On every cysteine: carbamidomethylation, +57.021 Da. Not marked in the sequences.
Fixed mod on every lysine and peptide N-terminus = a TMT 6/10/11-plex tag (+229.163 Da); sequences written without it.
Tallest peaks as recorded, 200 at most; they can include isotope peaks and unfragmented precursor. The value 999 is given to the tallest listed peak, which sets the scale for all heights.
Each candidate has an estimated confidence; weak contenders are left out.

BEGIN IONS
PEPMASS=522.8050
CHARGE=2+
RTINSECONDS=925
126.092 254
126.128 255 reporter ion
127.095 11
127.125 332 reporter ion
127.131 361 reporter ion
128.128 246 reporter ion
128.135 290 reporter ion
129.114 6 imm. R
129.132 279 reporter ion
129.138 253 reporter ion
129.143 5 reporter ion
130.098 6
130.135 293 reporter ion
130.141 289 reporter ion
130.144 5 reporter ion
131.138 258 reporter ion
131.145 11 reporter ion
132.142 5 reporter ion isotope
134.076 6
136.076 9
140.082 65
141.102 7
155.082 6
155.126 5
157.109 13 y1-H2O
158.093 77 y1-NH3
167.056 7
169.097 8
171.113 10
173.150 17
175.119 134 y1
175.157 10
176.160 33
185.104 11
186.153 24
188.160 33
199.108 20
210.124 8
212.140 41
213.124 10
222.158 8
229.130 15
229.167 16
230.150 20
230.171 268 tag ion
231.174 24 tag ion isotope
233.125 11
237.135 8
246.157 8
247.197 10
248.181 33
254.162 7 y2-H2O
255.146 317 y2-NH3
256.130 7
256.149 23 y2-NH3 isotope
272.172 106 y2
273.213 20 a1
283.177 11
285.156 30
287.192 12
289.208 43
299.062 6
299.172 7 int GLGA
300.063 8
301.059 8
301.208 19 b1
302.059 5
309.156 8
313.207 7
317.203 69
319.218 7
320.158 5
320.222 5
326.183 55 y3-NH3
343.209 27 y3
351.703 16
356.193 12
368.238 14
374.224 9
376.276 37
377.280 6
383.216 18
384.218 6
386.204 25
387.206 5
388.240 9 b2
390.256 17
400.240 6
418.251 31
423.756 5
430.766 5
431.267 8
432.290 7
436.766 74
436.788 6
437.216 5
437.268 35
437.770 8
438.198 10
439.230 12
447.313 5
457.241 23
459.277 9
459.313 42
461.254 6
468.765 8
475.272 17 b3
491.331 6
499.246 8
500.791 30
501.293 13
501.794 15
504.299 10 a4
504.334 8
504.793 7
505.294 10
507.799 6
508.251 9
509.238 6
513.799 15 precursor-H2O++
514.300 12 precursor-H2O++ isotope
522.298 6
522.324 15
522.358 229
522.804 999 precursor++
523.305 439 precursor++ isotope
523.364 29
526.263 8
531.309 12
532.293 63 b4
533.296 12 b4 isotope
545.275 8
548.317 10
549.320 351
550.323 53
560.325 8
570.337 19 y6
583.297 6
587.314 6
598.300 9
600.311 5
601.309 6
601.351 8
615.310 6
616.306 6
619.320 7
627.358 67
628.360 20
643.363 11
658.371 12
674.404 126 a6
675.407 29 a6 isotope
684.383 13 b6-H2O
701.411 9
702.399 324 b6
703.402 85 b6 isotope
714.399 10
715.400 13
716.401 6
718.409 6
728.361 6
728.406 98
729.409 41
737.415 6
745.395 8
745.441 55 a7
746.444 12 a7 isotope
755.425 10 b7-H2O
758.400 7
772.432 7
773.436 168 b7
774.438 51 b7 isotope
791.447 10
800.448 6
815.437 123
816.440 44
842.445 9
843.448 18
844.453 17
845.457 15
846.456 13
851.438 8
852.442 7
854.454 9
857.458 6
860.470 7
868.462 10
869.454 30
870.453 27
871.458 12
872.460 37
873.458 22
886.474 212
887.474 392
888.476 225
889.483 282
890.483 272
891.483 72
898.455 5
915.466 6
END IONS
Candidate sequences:
  ASSGLGAPR	confident, 99%
Modifications: only the fixed ones
Calculated monoisotopic mass: 1043.5926 Da
Precursor mass error: +2.7 ppm
Backbone bonds with an ion: 7 of 8
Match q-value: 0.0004
From protein: Zinc finger CCCH type containing 7B (Zc3h7b, F8VPP8)
Residues: 675-683
Taxon: Mus musculus

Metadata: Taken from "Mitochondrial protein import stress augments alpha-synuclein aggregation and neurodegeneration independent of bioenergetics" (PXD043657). The biological source of the sample is Mus musculus. Recorded for this sample: material: spinal cord, Triton X-100 insoluble fraction; extract: 0.5% Triton X-100 insoluble fraction. Digestion: trypsin. The peptides were measured on Orbitrap Fusion Lumos.